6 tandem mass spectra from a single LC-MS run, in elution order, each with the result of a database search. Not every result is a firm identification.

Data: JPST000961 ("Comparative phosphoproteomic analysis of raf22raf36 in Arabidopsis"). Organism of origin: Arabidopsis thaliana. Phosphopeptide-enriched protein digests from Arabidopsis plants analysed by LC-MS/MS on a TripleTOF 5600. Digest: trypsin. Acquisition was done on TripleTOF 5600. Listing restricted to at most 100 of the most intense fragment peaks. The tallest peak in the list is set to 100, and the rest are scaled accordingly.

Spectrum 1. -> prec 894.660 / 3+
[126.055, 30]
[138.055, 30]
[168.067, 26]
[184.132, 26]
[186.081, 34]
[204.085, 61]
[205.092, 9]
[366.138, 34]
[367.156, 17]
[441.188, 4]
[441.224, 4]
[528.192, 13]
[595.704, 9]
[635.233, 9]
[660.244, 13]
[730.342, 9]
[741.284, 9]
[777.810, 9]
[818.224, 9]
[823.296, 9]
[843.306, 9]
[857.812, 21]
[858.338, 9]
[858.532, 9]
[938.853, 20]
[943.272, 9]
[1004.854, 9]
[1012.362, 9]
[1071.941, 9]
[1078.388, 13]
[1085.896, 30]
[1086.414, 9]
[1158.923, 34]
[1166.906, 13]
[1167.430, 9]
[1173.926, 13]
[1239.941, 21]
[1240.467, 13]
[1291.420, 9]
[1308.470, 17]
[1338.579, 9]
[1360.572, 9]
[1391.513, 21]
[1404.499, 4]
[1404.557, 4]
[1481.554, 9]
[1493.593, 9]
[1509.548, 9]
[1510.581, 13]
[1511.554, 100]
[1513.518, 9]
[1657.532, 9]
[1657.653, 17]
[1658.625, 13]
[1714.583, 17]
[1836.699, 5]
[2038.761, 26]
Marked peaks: none
Call: no reliable match

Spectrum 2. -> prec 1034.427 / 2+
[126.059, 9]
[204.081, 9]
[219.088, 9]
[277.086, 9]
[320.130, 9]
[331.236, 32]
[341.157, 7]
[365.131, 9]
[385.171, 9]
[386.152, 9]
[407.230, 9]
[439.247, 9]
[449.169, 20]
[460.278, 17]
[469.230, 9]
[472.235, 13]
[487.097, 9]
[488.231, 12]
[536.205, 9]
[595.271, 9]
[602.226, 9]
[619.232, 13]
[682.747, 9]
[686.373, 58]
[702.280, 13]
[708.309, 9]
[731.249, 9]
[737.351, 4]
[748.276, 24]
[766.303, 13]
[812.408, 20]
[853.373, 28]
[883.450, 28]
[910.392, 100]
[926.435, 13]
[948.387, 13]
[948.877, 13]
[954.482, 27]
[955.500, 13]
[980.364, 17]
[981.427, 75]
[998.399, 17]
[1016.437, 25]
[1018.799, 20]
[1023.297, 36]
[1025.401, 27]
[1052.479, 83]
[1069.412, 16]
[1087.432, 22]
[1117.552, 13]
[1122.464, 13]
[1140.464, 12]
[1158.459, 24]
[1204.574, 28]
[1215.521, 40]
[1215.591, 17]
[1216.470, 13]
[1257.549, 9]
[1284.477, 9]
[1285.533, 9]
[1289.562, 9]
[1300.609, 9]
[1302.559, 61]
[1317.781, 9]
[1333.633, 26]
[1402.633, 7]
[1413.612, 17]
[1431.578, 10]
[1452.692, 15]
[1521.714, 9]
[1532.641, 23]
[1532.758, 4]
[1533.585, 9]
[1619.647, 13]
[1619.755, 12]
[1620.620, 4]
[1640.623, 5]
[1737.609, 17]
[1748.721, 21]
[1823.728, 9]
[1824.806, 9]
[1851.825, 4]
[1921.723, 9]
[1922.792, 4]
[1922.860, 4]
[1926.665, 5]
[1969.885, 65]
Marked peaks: none
Call: no reliable match

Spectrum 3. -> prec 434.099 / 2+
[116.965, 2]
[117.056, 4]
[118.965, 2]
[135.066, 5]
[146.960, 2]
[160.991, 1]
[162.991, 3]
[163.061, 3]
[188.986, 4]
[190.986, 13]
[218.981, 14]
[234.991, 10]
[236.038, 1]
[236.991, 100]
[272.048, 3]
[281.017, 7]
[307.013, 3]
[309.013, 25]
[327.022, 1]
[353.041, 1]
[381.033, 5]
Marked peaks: none
Call: no peptide assigned

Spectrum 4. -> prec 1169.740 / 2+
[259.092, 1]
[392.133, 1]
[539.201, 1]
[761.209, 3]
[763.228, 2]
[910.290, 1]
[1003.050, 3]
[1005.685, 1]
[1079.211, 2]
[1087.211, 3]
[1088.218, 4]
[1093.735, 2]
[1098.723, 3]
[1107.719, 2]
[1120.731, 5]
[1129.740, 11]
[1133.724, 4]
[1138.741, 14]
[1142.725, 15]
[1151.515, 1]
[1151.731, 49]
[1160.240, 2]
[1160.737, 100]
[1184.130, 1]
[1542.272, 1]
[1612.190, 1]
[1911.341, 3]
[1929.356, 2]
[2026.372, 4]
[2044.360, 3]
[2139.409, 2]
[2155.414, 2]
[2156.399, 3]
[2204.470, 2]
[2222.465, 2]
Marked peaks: none
Call: no reliable match

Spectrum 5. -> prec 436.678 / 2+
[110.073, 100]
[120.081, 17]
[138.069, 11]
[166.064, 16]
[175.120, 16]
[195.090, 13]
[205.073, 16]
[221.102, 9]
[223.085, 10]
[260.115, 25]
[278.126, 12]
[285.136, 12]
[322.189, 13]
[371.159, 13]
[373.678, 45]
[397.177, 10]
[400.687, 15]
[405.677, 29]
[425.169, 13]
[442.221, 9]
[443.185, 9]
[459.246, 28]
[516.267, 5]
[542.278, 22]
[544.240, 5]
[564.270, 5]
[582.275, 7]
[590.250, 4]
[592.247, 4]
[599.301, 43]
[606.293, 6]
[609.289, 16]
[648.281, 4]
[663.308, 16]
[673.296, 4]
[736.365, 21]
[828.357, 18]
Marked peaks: none
Call: no reliable match

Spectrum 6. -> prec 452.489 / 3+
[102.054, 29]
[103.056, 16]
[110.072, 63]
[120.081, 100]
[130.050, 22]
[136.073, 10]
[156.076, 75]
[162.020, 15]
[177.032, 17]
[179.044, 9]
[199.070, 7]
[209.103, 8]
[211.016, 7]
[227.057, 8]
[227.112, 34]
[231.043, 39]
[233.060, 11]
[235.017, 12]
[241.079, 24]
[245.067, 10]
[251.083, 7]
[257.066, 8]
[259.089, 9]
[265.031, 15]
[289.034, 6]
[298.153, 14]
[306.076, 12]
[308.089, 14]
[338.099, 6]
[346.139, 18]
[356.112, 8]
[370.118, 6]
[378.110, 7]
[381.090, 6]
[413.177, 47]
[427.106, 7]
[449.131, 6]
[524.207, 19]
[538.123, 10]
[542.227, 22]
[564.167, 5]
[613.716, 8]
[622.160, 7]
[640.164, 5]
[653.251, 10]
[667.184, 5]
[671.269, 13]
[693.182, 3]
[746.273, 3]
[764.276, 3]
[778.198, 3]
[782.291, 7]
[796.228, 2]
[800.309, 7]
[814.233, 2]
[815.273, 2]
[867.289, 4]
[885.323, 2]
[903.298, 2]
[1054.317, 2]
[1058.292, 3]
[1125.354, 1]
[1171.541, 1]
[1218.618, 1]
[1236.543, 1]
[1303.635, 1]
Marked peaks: none
Call: no reliable match